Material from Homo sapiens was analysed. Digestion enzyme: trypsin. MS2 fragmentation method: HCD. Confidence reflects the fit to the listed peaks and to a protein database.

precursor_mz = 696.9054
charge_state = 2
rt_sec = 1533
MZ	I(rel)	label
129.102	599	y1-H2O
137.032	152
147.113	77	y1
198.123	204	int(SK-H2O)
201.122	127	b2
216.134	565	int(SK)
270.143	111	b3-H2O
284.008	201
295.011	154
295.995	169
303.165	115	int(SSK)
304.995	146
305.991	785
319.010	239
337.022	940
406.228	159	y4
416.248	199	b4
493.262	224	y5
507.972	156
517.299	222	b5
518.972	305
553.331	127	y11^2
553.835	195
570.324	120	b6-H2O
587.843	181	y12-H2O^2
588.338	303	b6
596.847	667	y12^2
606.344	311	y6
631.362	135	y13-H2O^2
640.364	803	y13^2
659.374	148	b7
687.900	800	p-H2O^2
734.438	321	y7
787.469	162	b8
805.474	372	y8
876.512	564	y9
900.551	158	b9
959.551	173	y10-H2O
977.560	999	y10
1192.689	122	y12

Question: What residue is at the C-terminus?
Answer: Lysine (K)

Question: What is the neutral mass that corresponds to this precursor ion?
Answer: Computed: 1391.796 Da. Method: (m/z − 1.00728) × 2.

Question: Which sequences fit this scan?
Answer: ISSKTAAKLSTSAK, probability 0.99